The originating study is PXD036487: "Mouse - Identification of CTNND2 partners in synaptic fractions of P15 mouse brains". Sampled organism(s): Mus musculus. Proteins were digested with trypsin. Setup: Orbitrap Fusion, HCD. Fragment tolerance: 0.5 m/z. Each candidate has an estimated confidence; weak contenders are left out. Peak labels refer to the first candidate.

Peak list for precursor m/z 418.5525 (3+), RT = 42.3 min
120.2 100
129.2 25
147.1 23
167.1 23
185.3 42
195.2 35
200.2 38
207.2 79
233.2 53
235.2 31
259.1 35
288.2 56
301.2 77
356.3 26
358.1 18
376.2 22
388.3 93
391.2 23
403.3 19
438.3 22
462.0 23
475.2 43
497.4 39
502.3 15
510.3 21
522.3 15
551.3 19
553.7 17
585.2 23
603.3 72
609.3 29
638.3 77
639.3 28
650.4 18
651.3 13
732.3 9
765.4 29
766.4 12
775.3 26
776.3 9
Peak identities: 376.2 -> y3 | 475.2 -> y4 | 638.3 -> y5 | 775.3 -> y6 | 388.3 -> y6 2+ | 462.0 -> y7 2+ | 497.4 -> y8 2+ | 553.7 -> y9 2+ | 358.1 -> y3-H2O | 233.2 -> a2 | 120.2 -> imm F | 639.3 -> y5 isotope | 776.3 -> y6 isotope
Leading candidate: FLAFHYVSNR
Reliability: firm
Mods: none | Chemical formula: C60H84N16O14 | Calculated mass: 1252.6353 Da | Share of listed intensity explained: 40% | Bonds covered: 7 of 9 | From protein: Myotubularin-related protein 13 (Sbf2, E9PXF8) | Residues: 1522-1531 | Species: Mus musculus | Neutral mass: 1252.636 Da | Residues the ladder does not order: S8-R10